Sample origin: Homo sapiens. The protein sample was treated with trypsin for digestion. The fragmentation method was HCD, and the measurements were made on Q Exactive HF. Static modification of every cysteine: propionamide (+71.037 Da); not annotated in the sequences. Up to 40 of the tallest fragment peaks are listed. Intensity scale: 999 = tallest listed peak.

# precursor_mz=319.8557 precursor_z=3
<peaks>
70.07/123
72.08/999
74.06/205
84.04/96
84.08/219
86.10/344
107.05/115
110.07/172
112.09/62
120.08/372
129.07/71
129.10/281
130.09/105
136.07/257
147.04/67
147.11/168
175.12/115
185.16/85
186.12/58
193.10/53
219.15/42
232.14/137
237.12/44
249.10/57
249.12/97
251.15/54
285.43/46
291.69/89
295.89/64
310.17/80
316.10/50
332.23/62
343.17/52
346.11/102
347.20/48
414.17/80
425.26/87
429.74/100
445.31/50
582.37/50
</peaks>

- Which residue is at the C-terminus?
  K (lysine).

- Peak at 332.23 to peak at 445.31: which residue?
  The separation is 113.08, consistent with leucine or isoleucine (L/I) at residue mass 113.08.

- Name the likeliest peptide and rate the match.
  VFEHIGKK (0.99)

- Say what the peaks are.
  72.08 [Imm-V], 120.08 [Imm-F], 86.10 [Imm-L/I], 129.10 [y1-H2O], 84.08 [Imm-K-NH3], 74.06 [y1++], 110.07 [Imm-H], 147.11 [y1], 130.09 [y1-NH3], 429.74 [y7++], 84.04 [Imm-E-H2O], 291.69 [y5++], 414.17 [internal FEH], 332.23 [y3], 186.12 [internal GK], 251.15 [internal HI], 445.31 [y4], 582.37 [y5], 347.20 [y6-H2O++], 219.15 [a2]

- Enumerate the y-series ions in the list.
  y1, y3, y4, y5 and y7.

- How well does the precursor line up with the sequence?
  The error is +1.0 ppm, given a calculated m/z of 319.8554.

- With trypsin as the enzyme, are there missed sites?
  Uncut after K7; total 1.

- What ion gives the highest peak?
  The ion at m/z 72.08 is Imm-V, corresponding to the immonium ion of valine.